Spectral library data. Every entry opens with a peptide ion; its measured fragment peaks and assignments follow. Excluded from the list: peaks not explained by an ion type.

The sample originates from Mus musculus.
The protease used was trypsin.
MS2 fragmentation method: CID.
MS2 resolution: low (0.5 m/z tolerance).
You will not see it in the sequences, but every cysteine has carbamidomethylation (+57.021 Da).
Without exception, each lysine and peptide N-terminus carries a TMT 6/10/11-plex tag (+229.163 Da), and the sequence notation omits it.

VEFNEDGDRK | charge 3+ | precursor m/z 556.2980
266.70	17	y2++
352.74	100	y4++
376.32	10	y1
410.30	24	y5++
458.23	8	b2
515.18	9	y2-NH3
550.40	40	parent-H2O+++
605.35	13	y8++ or b3
646.20	4	b9++
647.39	7	y3
719.28	11	b4
848.31	11	b5
963.35	39	b6
964.47	7	b6 iso1
1135.46	5	b8
Certainty: 0.99

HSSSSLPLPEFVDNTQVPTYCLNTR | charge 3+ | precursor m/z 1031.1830
663.18	15	y5
664.17	5	y5 iso1
715.26	3	b5
755.75	10	b12++
813.60	11	b13++
826.21	6	y6
827.11	3	y6 iso1
828.33	28	b6
829.32	10	b6 iso1
870.48	8	b14++
912.34	11	b15-NH3++ or b15-H2O++
914.42	4	y15++
920.67	14	b15++
976.01	17	b16-H2O++
985.19	71	b16++
1024.32	100	y8
1025.49	40	y8 iso1
1038.42	26	b8
1039.44	12	b8 iso1
1123.49	18	y9
1132.64	9	y19++
1215.59	15	b20++
1251.52	8	y10
1252.58	4	y10 iso1
1264.53	5	b10
1352.08	8	b22++
1466.60	3	y12
1510.63	5	b12
1511.68	4	b12 iso1
1581.66	4	y13
1582.67	2	y13 iso1
1625.63	3	b13
Certainty: 0.99

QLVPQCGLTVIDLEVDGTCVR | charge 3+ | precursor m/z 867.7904
274.16	7	y2
434.14	30	y3
471.18	9	b2
535.20	19	y4
570.27	100	b3
571.16	16	b3 iso1
592.15	36	y5
593.05	9	y5 iso1
654.22	78	b10-H2O++
663.12	15	b10++
689.12	20	y6-H2O
707.08	28	y6
708.07	6	y6 iso1
719.68	15	b11++
806.28	23	y7
834.33	16	b13++
898.59	25	b14++
917.24	17	y8-H2O
947.88	25	b15++
1012.35	5	b7
1031.42	7	y9-NH3
1048.38	7	y9
1084.96	21	b18++
1155.55	19	b19-H2O++
1163.39	12	y10
1214.45	16	b20++
1258.47	8	y11-H2O
1259.30	5	y11-H2O iso1
1276.48	9	y11
1325.53	19	b10
1326.57	9	b10 iso1
1438.68	9	b11
Certainty: 0.99

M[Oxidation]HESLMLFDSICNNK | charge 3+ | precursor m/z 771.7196
376.20	10	y1
487.92	16	b6++
490.32	16	y2
544.43	40	b7++
604.35	25	y3
605.44	11	y3 iso1
617.90	16	b8++
643.33	5	b3
675.26	33	b9++
710.11	92	b10-H2O++
718.86	100	b10++
764.20	60	y4
855.70	45	b12++
877.38	6	y5
912.79	29	b13++
974.36	8	b6
1079.57	8	y7
1226.62	4	y8
Certainty: 0.95

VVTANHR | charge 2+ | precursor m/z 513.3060
175.07	13	y1
301.23	6	a1
312.23	5	y2
329.22	17	b1
428.31	9	b2
504.61	100	parent-H2O++
598.21	10	y5
600.27	4	b4
697.19	24	y6
698.23	5	y6 iso1
714.27	13	b5
715.44	2	b5 iso1
851.34	31	b6
852.52	3	b6 iso1
Certainty: 0.98

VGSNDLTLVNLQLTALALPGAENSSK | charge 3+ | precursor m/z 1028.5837
566.28	2	y9++
793.13	3	y5
798.93	4	b13++
864.86	2	y15++
876.00	38	b15-H2O++
876.75	27	b15-NH3++
941.64	37	b16++
977.53	100	b17++
1012.29	2	b8-NH3
1018.33	53	y8
1019.44	41	y8 iso1
1128.38	5	b9
1131.38	13	y9
Certainty: 0.98